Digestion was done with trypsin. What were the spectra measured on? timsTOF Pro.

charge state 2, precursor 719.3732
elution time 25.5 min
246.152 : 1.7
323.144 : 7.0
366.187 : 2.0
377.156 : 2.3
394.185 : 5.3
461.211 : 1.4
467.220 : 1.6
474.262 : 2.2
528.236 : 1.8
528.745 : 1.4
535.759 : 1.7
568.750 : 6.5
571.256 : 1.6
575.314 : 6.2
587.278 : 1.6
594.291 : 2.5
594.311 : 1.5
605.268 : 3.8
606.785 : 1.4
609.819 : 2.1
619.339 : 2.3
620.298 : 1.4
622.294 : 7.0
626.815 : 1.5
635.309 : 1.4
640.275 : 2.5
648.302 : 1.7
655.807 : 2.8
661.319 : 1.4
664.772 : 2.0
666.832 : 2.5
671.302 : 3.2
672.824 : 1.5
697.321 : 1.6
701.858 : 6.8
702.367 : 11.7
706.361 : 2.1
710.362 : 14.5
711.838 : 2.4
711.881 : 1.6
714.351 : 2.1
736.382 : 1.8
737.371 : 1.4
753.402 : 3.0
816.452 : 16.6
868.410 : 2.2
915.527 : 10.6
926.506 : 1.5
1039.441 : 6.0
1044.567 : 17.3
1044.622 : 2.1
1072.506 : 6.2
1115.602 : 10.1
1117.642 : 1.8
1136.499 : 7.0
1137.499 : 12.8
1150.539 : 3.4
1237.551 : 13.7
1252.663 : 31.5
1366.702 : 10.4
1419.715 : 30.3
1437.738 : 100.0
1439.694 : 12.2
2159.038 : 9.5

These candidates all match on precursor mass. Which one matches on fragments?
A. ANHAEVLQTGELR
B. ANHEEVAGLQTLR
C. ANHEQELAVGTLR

Best fit: A

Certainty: 99%
Marked peaks: 474.262 -> y4; 575.314 -> y5; 816.452 -> y7; 915.527 -> y8; 1044.567 -> y9; 1115.602 -> y10; 1252.663 -> y11; 1366.702 -> y12; 323.144 -> b3; 394.185 -> b4; 622.294 -> b6; 1150.539 -> b11; 377.156 -> b4-NH3; 605.268 -> b6-NH3; 366.187 -> a4; 710.362 -> p-H2O++; 1437.738 -> p